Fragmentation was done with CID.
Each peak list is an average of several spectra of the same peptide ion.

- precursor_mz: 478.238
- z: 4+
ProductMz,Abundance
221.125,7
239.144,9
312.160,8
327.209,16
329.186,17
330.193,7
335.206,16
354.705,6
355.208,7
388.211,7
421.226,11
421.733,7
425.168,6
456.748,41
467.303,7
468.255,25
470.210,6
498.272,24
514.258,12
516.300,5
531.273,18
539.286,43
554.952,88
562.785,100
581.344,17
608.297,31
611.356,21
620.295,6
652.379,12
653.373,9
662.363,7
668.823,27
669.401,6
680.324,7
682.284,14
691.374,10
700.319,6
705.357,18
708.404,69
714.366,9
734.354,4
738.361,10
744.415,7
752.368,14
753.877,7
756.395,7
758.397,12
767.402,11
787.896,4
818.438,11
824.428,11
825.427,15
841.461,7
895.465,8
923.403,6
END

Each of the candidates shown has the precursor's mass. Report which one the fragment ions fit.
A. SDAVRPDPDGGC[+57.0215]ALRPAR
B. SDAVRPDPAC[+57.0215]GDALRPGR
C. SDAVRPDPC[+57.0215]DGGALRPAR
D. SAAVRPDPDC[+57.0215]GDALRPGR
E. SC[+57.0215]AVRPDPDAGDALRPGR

Answer: E, SC[+57.0215]AVRPDPDAGDALRPGR.

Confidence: 99%
Peak annotations:
562.785 y11++
554.952 y16+++
456.748 y9++
608.297 y17+++
668.823 y13++
468.255 y4-NH3
531.273 y15+++
329.186 y3
581.344 y5-NH3
335.206 y6++
327.209 internal-AVR
514.258 y10++
652.379 y6-NH3
421.226 y8++
767.402 y7-NH3
824.428 y8-NH3
738.361 y14-NH3++
653.373 y6-NH3 iso1
895.465 y9-NH3
312.160 y3-NH3
841.461 y8
421.733 y8++ iso1
330.193 y3 iso1
669.401 y6
620.295 y12++
787.896 y15-NH3++